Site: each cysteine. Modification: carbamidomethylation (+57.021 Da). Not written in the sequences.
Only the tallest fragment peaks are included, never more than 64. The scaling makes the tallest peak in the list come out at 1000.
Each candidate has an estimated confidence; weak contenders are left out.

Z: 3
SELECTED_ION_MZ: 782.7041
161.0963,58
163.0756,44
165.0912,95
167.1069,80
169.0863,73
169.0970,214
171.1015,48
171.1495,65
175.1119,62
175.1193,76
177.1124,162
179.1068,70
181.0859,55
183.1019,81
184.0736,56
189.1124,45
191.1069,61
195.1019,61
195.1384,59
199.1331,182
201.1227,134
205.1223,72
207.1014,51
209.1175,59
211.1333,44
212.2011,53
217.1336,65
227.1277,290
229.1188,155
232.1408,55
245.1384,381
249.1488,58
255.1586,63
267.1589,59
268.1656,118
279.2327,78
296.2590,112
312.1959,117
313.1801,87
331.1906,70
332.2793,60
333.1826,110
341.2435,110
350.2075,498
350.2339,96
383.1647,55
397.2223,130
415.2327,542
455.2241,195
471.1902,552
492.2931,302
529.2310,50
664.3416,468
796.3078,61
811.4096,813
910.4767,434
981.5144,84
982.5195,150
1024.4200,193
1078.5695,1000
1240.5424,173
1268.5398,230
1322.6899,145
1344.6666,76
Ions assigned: 175.1193 -> y1 +R, 232.1408 -> y2 +G, 492.2931 -> y4 +FL, 664.3416 -> y6 +GD, 811.4096 -> y7 +F, 910.4767 -> y8 +V, 981.5144 -> y9 +A, 1078.5695 -> y10 +P, 1322.6899 -> y12 +PF, 229.1188 -> b2 +VE, 1024.4200 -> b10, 1268.5398 -> b12 +PF, 201.1227 -> a2, 1240.5424 -> a12, 268.1656 -> int(PAV), 415.2327 -> int(FPAV)
Likeliest peptide: VEESTQVGGDPFPAVFGDFLGR and a sodium ion in place of a proton (+21.982 Da), position not fixed by the fragments 0.40

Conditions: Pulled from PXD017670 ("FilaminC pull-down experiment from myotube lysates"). Organisms in this study: Homo sapiens and Mus musculus. Recorded for this sample: strain: C2 myotubes; material: myotube lysate pull-down eluate (gel band). Protein digestion was performed with trypsin. Instrument for these spectra: Q Exactive. The software merged each recognised isotope cluster into one peak at charge 1.